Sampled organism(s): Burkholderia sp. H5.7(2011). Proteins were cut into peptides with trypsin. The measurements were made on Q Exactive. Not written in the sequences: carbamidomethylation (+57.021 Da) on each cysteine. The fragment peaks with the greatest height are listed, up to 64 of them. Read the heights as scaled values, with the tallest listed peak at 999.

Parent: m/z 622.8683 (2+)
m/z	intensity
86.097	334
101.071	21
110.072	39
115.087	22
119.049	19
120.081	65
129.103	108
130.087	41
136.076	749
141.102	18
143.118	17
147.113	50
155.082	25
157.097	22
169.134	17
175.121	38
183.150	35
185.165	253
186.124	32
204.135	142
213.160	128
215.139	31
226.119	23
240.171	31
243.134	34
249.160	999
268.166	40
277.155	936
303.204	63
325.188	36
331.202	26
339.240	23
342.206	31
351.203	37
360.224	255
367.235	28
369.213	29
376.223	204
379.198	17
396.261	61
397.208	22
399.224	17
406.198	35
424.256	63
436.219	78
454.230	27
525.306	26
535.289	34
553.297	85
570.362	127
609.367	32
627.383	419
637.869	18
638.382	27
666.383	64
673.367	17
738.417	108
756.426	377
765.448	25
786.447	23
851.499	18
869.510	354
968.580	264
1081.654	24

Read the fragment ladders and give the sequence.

The precursor at m/z 622.8683 with charge 2+ has a neutral mass of 1243.722 Da.

y ladder from the C-terminus, baseline water + proton = 19.018:
y1 147.113: +128.095 = K
y2 204.135: +57.022 = G
y3 303.204: +99.069 = V
y4 360.224: +57.020 = G
y6 570.362: +210.138 = a gap that fits L/I + P (order open)
y7 627.383: +57.021 = G
y8 756.426: +129.043 = E
y9 869.510: +113.084 = L/I
y10 968.580: +99.070 = V
y11 1081.654: +113.074 = L/I
Delta (MH+ - last y): 163.08 = Y

For the b series, read from the N-terminus and start from a proton (1.007):
b2 277.155: +276.148 = a gap that fits L/I + Y (order open)
b3 376.223: +99.068 = V

Reading, N- to C-terminus: YLVLEG[gap 210.138]GVGK (unresolved stretches are given as masses). Any L could be I.

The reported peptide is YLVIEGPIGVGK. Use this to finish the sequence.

- PI: calculated 210.137, observed 210.138
Total: 1243.718 Da calculated, 1243.722 Da from the precursor.

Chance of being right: 99%
Fragment assignments: 147.113 (y1+), 204.135 (y2+), 303.204 (y3+), 360.224 (y4+), 570.362 (y6+), 627.383 (y7+), 756.426 (y8+), 869.510 (y9+), 968.580 (y10+), 1081.654 (y11+), 277.155 (b2+), 376.223 (b3+), 129.103 (y1-H2O+), 130.087 (y1-NH3+), 186.124 (y2-H2O+), 738.417 (y8-H2O+), 851.499 (y9-H2O+), 249.160 (a2+), 155.082 (internal-GP), 157.097 (internal-GV), 185.165 (internal-LV-CO), 213.160 (internal-LV), 215.139 (internal-IE-CO), 243.134 (internal-IE), 268.166 (internal-GPI), 325.188 (internal-GPIG), 342.206 (internal-VIE), 367.235 (internal-PIGV), 397.208 (internal-IEGP), 399.224 (internal-VIEG), 424.256 (internal-PIGVG), 86.097 (imm L/I), 136.076 (imm Y)